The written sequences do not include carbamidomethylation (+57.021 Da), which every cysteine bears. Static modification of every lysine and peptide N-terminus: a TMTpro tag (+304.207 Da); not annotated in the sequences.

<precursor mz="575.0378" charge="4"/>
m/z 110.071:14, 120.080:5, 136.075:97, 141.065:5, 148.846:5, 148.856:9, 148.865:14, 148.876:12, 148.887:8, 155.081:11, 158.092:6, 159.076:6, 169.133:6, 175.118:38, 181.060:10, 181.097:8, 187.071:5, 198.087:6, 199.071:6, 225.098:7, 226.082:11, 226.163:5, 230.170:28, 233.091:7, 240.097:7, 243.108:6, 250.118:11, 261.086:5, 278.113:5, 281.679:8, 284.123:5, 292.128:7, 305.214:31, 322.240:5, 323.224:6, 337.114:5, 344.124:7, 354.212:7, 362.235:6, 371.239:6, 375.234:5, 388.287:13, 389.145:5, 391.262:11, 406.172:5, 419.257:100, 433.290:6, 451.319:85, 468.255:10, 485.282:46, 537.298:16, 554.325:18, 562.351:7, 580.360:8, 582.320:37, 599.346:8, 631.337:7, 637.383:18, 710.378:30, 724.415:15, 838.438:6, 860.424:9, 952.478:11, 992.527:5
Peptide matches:
  NYQQNYQNSESGEK (confident)
Monoisotopic mass: 2296.1217 Da | Precursor error: +0.2 ppm | Backbone bonds with an ion: 9 of 13 | From protein: Y-box-binding protein 1 (Ybx1, P62960) | Protein positions: 155-168 | Organism: Mus musculus
What each peak is:
m/z 136.08: Imm-Y
m/z 159.08: int GE-CO
m/z 187.07: int GE
m/z 226.16: y(1)++
m/z 243.11: int QN
m/z 250.12: int NY-CO
m/z 278.11: int NY
m/z 281.68: y(2)-H2O++
m/z 292.13: int YQ
m/z 305.21: tag ion
m/z 391.26: a(1)
m/z 406.17: int QNY
m/z 419.26: b(1)
m/z 451.32: y(1)
m/z 554.33: a(2)
m/z 562.35: y(2)-H2O
m/z 580.36: y(2)
m/z 582.32: b(2)
m/z 637.38: y(3)
m/z 710.38: b(3)
m/z 724.42: y(4)
m/z 838.44: b(4)
m/z 952.48: b(5)

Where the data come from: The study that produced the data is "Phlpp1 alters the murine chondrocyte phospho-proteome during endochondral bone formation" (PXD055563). Organism: Mus musculus. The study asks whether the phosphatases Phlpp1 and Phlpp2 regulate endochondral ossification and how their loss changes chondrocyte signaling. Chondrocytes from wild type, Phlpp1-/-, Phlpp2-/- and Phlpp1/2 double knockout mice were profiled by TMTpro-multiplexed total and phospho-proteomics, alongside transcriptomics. Sample conditions: material: chondrocytes; extract: total protein (unenriched); fraction: 09. Protease for the digest: trypsin. The measurements were made on Orbitrap Fusion Lumos.